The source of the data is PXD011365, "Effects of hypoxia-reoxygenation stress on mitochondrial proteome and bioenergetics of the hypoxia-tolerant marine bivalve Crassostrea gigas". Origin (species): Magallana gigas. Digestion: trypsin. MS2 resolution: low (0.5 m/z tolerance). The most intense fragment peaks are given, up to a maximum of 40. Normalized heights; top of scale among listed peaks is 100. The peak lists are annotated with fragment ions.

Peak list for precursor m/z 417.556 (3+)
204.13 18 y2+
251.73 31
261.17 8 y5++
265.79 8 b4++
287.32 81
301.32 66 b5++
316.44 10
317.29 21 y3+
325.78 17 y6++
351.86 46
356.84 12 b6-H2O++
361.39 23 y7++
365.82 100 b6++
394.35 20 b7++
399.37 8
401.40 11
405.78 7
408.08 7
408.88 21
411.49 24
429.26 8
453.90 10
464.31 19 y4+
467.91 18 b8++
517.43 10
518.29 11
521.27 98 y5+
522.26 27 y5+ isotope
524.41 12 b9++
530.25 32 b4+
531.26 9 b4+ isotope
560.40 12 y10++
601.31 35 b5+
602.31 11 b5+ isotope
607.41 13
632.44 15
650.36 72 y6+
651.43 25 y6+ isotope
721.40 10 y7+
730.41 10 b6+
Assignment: MREIAEGFLGK
Estimated probability: 99%
Modified residues: none
Calculated mass: 1249.6489 Da
Explained intensity: 68%
Bond coverage: 7 of 10
Observed mass: 1249.646 Da